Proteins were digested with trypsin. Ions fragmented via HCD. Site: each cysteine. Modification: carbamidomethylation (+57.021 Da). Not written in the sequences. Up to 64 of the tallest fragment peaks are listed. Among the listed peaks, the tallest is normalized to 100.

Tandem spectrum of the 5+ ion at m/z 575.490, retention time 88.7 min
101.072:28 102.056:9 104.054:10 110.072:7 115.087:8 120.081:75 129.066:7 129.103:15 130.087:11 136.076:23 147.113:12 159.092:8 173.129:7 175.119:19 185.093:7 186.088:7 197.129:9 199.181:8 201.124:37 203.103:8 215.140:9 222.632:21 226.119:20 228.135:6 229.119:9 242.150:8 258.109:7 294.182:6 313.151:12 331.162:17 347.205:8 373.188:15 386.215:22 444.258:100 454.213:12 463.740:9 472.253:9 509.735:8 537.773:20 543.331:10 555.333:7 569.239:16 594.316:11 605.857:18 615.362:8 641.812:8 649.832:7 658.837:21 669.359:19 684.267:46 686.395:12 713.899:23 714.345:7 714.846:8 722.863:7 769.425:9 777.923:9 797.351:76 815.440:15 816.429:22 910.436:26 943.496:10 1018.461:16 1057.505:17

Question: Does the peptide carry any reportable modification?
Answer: No, there is none to report.

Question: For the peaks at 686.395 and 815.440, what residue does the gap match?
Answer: Observed 129.045, residue mass 129.043, matched to glutamate (E).

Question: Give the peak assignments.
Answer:
120.081 → imm. F
101.072 → imm. Q
386.215 → y3
658.837 → y11²⁺
537.773 → y9²⁺
175.119 → y1
1057.505 → y9-NH3
1018.461 → b8
815.440 → y7
686.395 → y6
594.316 → y10²⁺
943.496 → y8
104.054 → imm. M
472.253 → y8²⁺
463.740 → y8-NH3²⁺
102.056 → imm. E
509.735 → b8²⁺
615.362 → y5
649.832 → y11-H2O²⁺
722.863 → y12²⁺
228.135 → b2

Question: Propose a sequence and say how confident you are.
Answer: LNDFRDEQIGQLQELMQEATKPNR (very high, 99%)

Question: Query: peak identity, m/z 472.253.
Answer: m/z 472.253 is due to y8²⁺, that is, the last 8 residues (QEATKPNR), charge 2+.

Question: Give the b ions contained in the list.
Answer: b2 and b8.

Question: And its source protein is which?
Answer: Succinate dehydrogenase assembly factor 3, mitochondrial (SDHAF3, Q9NRP4), residues 90 to 113.